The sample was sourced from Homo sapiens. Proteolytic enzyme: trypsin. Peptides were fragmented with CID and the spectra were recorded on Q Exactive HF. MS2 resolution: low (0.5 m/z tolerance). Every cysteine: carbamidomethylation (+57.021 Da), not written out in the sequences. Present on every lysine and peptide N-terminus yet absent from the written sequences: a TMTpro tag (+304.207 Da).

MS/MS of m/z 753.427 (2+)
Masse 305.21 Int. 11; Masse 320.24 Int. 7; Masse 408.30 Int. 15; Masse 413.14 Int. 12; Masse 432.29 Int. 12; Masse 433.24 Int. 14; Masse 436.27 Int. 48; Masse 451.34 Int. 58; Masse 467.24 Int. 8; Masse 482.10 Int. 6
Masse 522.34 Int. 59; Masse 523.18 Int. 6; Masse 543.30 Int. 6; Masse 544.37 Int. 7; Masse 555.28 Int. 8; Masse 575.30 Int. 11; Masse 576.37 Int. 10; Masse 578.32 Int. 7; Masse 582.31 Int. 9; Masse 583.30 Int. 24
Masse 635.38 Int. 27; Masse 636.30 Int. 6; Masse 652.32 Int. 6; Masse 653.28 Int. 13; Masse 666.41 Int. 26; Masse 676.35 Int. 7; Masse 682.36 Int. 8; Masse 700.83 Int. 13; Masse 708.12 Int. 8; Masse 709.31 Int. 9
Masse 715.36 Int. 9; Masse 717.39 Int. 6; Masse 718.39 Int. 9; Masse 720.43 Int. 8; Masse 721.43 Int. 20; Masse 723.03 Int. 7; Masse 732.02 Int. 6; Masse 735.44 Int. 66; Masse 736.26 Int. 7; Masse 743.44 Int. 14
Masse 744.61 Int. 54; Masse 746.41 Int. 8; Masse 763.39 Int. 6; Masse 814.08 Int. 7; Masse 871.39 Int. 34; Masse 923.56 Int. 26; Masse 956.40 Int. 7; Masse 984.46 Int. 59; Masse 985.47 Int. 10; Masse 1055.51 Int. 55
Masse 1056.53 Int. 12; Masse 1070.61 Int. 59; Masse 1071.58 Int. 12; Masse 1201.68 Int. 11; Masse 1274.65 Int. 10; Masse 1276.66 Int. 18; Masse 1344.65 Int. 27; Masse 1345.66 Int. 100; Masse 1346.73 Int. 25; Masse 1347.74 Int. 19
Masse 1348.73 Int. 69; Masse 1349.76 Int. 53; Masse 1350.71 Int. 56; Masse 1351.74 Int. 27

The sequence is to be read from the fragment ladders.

The uncharged mass of the precursor at m/z 753.427 (2+) is 1504.839 Da.

y ions in order from the C-terminus, measured from water plus a proton (19.018):
y1 451.34: +432.32 = K(+304.21)
y2 522.34: +71.00 = A
y3 635.38: +113.04 = L/I
y4 763.39: +128.01 = Q
y5 923.56: +160.17 = C(+57.02)
y6 1070.61: +147.05 = F
Taking the last y ion from MH+ leaves 435.24 = M with the terminal +304.21

b ladder as read from the N-terminus, with a proton (1.007) as the base:
b1 436.27: +435.26 = M with the terminal +304.21
b2 583.30: +147.03 = F
b3 743.44: +160.14 = C(+57.02)
b4 871.39: +127.95 = Q
b5 984.46: +113.07 = L/I
b6 1055.51: +71.05 = A
Gap from the last b ion to MH+ - H2O: 432.33 = K(+304.21)

It matches MFCQLAK, which is 1504.839 Da by calculation. The masses do not tell L from I, so that choice is not read from the ladders.

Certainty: 0.99
Ions assigned:
1070.61 y6
984.46 b5
522.34 y2
451.34 y1
1055.51 b6
744.61 parent-H2O²⁺
436.27 b1
871.39 b4
635.38 y3
923.56 y5
583.30 b2
408.30 a1
433.24 y1-H2O
743.44 b3
1056.53 b6+i
1071.58 y6+i
985.47 b5+i
715.36 a3
746.41 y4-NH3
555.28 a2
956.40 a5
523.18 y2+i
636.30 y3+i
763.39 y4